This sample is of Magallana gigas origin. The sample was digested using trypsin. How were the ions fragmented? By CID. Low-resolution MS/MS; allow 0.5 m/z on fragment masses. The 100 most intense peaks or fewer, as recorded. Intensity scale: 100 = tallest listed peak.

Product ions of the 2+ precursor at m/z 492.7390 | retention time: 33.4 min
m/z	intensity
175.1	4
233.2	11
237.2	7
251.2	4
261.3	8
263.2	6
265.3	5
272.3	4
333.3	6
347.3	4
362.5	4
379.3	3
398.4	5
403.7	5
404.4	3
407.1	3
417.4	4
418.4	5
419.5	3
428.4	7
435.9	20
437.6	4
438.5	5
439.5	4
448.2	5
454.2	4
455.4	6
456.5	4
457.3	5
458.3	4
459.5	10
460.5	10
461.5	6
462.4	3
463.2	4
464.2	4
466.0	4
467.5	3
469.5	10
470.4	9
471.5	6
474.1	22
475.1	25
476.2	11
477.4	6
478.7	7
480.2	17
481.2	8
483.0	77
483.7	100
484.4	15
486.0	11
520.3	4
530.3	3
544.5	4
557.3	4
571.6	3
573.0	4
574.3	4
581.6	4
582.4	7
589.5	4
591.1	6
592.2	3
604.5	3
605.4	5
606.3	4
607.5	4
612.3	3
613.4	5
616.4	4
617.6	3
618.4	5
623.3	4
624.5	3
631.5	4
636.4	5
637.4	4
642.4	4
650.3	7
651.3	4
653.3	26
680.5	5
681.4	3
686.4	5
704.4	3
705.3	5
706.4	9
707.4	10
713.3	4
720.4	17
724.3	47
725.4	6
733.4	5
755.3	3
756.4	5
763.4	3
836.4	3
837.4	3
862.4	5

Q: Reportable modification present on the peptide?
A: Yes. On the peptide: oxidation on M4.

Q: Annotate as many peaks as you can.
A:
y3 +AEK: 347.3
y5 +M(ox)E: 623.3
y6 +T: 724.3
y7 +L: 837.4
b2 +FL: 261.3
y6-H2O: 706.4
y6-NH3: 707.4
a2: 233.2
prec-H2O²⁺: 483.7
y6 M+1: 725.4

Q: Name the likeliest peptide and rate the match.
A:
1) FLTM(ox)EAEK | 95%